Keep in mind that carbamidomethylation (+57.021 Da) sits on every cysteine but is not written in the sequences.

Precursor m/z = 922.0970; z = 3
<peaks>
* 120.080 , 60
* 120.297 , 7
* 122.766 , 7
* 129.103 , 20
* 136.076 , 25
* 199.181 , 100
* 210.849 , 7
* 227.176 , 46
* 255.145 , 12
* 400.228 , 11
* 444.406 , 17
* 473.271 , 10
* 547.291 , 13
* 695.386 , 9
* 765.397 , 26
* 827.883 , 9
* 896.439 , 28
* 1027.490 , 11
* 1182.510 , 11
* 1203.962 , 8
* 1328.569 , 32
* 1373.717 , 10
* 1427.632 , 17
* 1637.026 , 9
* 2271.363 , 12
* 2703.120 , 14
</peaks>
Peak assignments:
- 400.228: y4+
- 547.291: y5+
- 765.397: y7+
- 896.439: y8+
- 1027.490: y9+
- 1328.569: y12+
- 1427.632: y13+
- 227.176: b2+
- 255.145: y2-NH3+
- 199.181: a2+
- 120.080: imm F
- 136.076: imm Y
Matches: {"IIFDNGGDVDKYVGDEMMAFFAGPR": "fairly confident"}
Modified residues: none
Elemental formula: C124H182N30O38S2
Theoretical neutral mass: 2763.2673 Da
Share of listed intensity explained: 72%
Bonds covered: 8 of 24
Protein match: Guanylate cyclase domain-containing protein (HMPREF9195_00536, A0AA87NSV4)
Precursor neutral mass: 2763.269 Da

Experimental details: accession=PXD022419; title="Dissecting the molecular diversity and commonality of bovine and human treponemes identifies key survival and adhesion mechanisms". Experimental condition: material: cell pellet. Cleavage enzyme: trypsin. Recorded on Q Exactive.